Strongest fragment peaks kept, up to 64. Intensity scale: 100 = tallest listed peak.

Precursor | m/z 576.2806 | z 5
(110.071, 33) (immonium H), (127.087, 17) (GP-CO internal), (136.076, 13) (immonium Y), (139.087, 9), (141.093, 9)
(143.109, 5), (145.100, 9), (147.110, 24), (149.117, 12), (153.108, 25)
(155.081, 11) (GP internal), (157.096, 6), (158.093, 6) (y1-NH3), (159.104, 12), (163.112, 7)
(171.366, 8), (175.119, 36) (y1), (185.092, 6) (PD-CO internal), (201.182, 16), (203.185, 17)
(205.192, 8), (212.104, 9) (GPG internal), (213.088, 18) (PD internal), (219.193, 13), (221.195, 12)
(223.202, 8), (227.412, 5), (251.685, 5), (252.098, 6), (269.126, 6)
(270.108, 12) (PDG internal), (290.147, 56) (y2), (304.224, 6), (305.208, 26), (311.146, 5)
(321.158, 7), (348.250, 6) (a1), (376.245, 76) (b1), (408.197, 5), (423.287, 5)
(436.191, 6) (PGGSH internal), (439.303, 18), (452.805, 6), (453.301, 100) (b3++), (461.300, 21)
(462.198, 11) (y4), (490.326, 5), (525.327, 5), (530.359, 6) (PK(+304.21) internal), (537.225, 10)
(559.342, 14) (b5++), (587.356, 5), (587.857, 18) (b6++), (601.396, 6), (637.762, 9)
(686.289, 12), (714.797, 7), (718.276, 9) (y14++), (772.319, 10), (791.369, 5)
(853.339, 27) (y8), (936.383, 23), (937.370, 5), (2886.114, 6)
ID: (+304.21)-APK(+304.21)PDGPGGGPGGSHM(+15.99)GGNYGDDR - fairly high
Formula: C106[13C]14H185N37[15N]2O41S; Bonds covered: 9 of 23

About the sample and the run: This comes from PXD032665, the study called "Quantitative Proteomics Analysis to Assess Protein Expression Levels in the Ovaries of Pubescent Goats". The sample was taken from Capra hircus. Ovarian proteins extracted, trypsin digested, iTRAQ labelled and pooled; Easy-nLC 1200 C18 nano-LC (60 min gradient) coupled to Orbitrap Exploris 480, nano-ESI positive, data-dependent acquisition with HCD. Digested with trypsin.